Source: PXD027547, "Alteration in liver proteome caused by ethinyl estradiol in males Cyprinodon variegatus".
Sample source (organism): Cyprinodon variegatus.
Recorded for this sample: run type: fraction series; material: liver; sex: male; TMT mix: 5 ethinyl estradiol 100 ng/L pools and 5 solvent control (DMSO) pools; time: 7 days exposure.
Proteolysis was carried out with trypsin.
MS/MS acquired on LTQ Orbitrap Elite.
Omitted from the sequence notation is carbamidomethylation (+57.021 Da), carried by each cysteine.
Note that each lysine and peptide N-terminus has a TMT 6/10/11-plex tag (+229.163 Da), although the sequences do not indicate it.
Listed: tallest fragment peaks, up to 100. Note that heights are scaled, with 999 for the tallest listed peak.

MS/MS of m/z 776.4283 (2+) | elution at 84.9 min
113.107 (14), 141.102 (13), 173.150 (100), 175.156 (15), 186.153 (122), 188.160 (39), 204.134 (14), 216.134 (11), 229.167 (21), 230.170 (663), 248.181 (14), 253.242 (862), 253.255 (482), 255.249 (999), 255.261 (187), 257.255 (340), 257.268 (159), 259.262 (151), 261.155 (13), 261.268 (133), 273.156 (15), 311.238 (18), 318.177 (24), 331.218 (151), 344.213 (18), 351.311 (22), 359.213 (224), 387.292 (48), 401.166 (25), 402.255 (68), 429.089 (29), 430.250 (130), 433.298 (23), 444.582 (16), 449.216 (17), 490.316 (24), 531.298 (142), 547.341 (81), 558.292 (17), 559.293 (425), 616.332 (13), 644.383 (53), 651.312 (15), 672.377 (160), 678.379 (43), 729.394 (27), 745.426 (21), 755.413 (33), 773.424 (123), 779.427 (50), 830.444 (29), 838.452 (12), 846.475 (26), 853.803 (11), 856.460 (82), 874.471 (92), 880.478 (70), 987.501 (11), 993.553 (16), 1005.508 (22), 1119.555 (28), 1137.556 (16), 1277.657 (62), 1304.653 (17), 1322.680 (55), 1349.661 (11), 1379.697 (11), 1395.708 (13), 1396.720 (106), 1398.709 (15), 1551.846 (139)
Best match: no peptide assigned
Precursor neutral mass: 1550.842 Da